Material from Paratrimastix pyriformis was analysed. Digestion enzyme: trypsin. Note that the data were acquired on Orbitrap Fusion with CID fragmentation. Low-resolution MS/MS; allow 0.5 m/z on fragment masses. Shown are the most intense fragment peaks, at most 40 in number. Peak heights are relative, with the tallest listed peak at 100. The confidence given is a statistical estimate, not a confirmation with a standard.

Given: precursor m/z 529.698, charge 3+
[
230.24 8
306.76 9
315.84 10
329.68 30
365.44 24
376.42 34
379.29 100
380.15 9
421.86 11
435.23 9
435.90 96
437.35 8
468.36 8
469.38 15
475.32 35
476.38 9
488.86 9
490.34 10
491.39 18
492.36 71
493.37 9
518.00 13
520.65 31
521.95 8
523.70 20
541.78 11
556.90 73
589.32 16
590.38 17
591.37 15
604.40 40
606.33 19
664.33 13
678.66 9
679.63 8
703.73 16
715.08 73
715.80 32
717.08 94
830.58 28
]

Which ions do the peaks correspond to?
376.42 y1, 475.32 y2, 604.40 y3, 830.58 y5, 329.68 b2++, 379.29 b3++, 435.90 b4++, 492.36 b5++, 556.90 b6++, 606.33 b7++, 523.70 prec-H2O+++, 476.38 y2 13C

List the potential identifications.
[TMT6plex]-K[TMT6plex]AVILEVK[TMT6plex], 99%